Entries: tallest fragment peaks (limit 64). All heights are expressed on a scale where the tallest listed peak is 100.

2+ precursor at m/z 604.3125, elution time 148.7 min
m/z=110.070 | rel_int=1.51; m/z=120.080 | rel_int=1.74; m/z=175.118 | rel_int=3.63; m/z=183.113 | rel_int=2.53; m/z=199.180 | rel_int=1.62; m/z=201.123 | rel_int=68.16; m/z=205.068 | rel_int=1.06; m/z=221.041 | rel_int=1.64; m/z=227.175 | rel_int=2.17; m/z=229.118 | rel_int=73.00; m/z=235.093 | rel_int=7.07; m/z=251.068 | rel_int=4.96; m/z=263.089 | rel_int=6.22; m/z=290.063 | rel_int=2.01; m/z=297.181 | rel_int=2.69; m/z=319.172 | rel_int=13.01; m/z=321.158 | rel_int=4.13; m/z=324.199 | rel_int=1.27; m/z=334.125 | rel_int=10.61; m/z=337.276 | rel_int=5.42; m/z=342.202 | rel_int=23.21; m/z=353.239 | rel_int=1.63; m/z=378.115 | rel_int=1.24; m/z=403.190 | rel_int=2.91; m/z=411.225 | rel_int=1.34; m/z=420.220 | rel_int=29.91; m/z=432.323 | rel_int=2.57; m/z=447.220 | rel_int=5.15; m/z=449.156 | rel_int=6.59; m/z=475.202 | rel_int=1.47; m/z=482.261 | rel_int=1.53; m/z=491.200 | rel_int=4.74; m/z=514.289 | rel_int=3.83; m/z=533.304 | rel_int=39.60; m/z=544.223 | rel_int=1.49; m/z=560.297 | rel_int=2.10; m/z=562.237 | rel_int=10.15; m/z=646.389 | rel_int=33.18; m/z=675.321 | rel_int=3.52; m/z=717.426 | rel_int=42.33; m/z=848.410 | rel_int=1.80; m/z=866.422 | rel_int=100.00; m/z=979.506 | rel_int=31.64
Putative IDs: {"DLLC[Methylthio]ALITGSR": "99%"}
Modifications: methylthio (MMTS) blocking on C4
Formula: C50H90N14O16S2
Share of listed intensity explained: 90%
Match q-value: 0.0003
Organism: Heligmosomoides polygyrus
Observed mass: 1206.610 Da
Order not fixed by the main ion series: D1-L2, G9-S10
Peak assignments:
m/z=110.070 | rel_int=1.51 | assignment=?; m/z=120.080 | rel_int=1.74 | assignment=?; m/z=175.118 | rel_int=3.63 | assignment=y1; m/z=183.113 | rel_int=2.53 | assignment=?; m/z=199.180 | rel_int=1.62 | assignment=int LL-CO; m/z=201.123 | rel_int=68.16 | assignment=a2; m/z=205.068 | rel_int=1.06 | assignment=?; m/z=221.041 | rel_int=1.64 | assignment=int C[Methylthio]A; m/z=227.175 | rel_int=2.17 | assignment=int LL; m/z=229.118 | rel_int=73.00 | assignment=b2; m/z=235.093 | rel_int=7.07 | assignment=int LC[Methylthio]-CO; m/z=251.068 | rel_int=4.96 | assignment=?; m/z=263.089 | rel_int=6.22 | assignment=int LC[Methylthio]; m/z=290.063 | rel_int=2.01 | assignment=?; m/z=297.181 | rel_int=2.69 | assignment=?; m/z=319.172 | rel_int=13.01 | assignment=y3; m/z=321.158 | rel_int=4.13 | assignment=?; m/z=324.199 | rel_int=1.27 | assignment=?; m/z=334.125 | rel_int=10.61 | assignment=int LC[Methylthio]A; m/z=337.276 | rel_int=5.42 | assignment=?; m/z=342.202 | rel_int=23.21 | assignment=b3; m/z=353.239 | rel_int=1.63 | assignment=?; m/z=378.115 | rel_int=1.24 | assignment=?; m/z=403.190 | rel_int=2.91 | assignment=y4-NH3; m/z=411.225 | rel_int=1.34 | assignment=?; m/z=420.220 | rel_int=29.91 | assignment=y4; m/z=432.323 | rel_int=2.57 | assignment=?; m/z=447.220 | rel_int=5.15 | assignment=?; m/z=449.156 | rel_int=6.59 | assignment=?; m/z=475.202 | rel_int=1.47 | assignment=?; m/z=482.261 | rel_int=1.53 | assignment=?; m/z=491.200 | rel_int=4.74 | assignment=b4; m/z=514.289 | rel_int=3.83 | assignment=?; m/z=533.304 | rel_int=39.60 | assignment=y5; m/z=544.223 | rel_int=1.49 | assignment=b5-H2O; m/z=560.297 | rel_int=2.10 | assignment=?; m/z=562.237 | rel_int=10.15 | assignment=b5; m/z=646.389 | rel_int=33.18 | assignment=y6; m/z=675.321 | rel_int=3.52 | assignment=b6; m/z=717.426 | rel_int=42.33 | assignment=y7; m/z=848.410 | rel_int=1.80 | assignment=y8-H2O; m/z=866.422 | rel_int=100.00 | assignment=y8; m/z=979.506 | rel_int=31.64 | assignment=y9

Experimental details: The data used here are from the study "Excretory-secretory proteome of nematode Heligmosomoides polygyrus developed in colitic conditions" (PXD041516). Organism: Heligmosomoides polygyrus bakeri. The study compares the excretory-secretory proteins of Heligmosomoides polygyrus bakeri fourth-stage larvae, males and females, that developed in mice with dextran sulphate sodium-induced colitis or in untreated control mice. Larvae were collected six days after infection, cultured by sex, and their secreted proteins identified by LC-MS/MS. Conditions of this sample: material: excretory-secretory products; time: L4 stage (6 days post infection). Digested with trypsin. Spectra from LTQ Orbitrap Elite.